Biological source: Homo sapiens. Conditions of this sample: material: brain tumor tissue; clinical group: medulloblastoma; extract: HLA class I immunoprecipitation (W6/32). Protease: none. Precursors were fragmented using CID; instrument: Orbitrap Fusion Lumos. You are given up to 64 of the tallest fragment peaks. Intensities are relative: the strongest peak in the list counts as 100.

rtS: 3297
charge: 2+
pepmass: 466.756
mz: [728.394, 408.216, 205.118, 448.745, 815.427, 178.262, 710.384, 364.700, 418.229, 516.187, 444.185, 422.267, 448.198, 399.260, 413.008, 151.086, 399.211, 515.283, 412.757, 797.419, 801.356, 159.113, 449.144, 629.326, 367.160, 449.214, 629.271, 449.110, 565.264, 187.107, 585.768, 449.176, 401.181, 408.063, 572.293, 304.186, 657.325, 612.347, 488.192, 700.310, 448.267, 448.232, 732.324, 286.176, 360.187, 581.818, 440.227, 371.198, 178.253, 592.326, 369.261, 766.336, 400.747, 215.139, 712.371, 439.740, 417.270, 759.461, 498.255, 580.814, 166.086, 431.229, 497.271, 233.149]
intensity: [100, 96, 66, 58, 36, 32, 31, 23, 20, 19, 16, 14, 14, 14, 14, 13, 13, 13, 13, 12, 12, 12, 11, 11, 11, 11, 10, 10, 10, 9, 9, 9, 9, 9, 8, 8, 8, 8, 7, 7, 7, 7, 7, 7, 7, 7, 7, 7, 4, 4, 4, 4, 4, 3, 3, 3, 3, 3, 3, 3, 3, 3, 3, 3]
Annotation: 205.118 [y2+ +SV], 304.186 [y3+ +V], 418.229 [y4+ +N], 515.283 [b5+], 629.326 [b6+ +N], 728.394 [b7+ +V], 815.427 [b8+ +S], 187.107 [y2-H2O+], 286.176 [y3-H2O+], 497.271 [b5-H2O+], 498.255 [b5-NH3+], 710.384 [b7-H2O+], 797.419 [b8-H2O+]
Suggested sequence: QVSSINVSV (99%)
Calculated monoisotopic mass: 931.4975 Da
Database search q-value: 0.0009
From protein: Platelet-derived growth factor receptor beta (PDGFRB, P09619)
Organism: Homo sapiens
Observed mass: 931.497 Da